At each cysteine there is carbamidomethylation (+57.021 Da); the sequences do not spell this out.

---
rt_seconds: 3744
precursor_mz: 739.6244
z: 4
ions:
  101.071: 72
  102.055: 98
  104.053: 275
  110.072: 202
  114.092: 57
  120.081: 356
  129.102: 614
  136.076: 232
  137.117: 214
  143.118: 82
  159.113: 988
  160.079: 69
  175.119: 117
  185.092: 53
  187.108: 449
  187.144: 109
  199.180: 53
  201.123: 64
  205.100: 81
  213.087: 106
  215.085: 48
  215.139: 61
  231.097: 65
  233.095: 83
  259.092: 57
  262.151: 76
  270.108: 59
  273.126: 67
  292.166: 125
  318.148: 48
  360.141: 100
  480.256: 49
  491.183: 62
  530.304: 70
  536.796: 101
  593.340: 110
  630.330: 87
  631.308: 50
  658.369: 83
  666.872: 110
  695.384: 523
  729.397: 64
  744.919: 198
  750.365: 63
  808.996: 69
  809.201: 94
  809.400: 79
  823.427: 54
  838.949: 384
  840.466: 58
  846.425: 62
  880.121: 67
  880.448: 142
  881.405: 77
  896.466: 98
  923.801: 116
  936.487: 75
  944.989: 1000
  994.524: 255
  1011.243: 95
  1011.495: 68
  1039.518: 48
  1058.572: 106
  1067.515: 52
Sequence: SVMTEEYKVPDGMVGFIIGRGGEQISR
Confidence: 99%
Other contenders: none close
Mods: none
Calculated monoisotopic mass: 2954.4630 Da
Protein match: Far upstream element-binding protein 1 (FUBP1, Q96AE4)
Species: Homo sapiens
Neutral mass: 2954.468 Da
Matched peaks:
y18(2+): 944.989
a2: 159.113
y13(2+): 695.384
b2: 187.108
y16(2+): 838.949
imm F: 120.081
imm M: 104.053
y19(2+): 994.524
imm Y: 136.076
y14(2+): 744.919
y24(3+) isotope: 880.448
int YK: 292.166
y1: 175.119
y25(3+): 923.801
y11(2+): 593.340
y12(2+): 666.872
int PD: 213.087
y20(2+): 1058.572
y10(2+): 536.796
int TEE: 360.141
y17(2+): 896.466
imm E: 102.055
y18(3+): 630.330
int MT: 233.095
int MT-28: 205.100
y2: 262.151
y18-17(2+): 936.487
imm Q: 101.071
y24(3+): 880.121
int TE: 231.097
int IS: 201.123
int MTEE: 491.183
y23(3+): 846.425
int PDG: 270.108
int EE: 259.092
int PD-28: 185.092
b9: 1067.515
y9(2+): 480.256
int MT-18: 215.085
a9: 1039.518
b3: 318.148

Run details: Sampled organism(s): Homo sapiens. Experimental condition: material: cell lysate; method: SILAC, Q Exactive; silac pair: MCF-10A vs MCF-7. Cleaved with trypsin. Fragment ions were generated by HCD.